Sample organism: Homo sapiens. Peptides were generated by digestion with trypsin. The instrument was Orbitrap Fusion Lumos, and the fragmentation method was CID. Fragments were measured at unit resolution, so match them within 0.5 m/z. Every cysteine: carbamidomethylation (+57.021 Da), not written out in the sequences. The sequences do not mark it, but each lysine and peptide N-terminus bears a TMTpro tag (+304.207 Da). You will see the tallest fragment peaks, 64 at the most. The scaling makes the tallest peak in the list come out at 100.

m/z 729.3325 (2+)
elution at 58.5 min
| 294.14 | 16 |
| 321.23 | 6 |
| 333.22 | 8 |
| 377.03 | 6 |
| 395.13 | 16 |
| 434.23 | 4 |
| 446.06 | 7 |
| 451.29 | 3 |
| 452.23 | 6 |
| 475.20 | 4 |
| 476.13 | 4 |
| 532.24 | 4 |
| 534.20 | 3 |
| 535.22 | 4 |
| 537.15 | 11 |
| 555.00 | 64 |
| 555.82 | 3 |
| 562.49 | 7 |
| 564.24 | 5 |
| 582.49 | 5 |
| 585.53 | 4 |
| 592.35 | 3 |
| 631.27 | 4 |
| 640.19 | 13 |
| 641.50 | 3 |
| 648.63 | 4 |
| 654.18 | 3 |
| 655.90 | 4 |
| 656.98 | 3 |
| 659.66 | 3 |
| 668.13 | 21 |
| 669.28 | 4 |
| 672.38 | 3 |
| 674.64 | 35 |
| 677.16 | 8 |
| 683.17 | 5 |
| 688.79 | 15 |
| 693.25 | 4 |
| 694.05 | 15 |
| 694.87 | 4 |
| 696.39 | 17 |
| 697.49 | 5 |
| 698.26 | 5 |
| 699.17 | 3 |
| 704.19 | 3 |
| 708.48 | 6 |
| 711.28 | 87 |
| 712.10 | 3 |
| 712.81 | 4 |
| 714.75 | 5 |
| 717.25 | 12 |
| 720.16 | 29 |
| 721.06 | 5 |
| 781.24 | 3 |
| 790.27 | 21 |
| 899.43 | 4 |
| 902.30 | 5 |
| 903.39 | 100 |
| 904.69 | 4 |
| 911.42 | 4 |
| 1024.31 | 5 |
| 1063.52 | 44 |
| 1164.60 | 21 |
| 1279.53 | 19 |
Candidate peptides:
  EDQLLCTDC (0.99)
Modified residues: only the fixed ones
Chemical formula: C52[13C]7H97N13[15N]2O23S2
Theoretical neutral mass: 1456.6499 Da
Precursor error: +0.4 ppm
Share of listed intensity explained: 52%
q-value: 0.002
Source protein: Four and a half LIM domains protein 2 (FHL2, Q14192)
Protein positions: 84-92
Taxon: Homo sapiens
Precursor neutral mass: 1456.650 Da
Cleavage: one end was not made by the enzyme
Order not fixed by the main ion series: D2-Q3
Annotation: 294.14 -> y2+, 377.03 -> y3-H2O+, 395.13 -> y3+, 434.23 -> b1+, 537.15 -> y4-H2O+, 555.00 -> y4+, 555.82 -> y4+ M+1, 668.13 -> y5+, 669.28 -> y5+ M+1, 677.16 -> b3+, 720.16 -> parent-H2O++, 781.24 -> y6+, 790.27 -> b4+, 903.39 -> b5+, 1024.31 -> y8+, 1063.52 -> b6+, 1164.60 -> b7+, 1279.53 -> b8+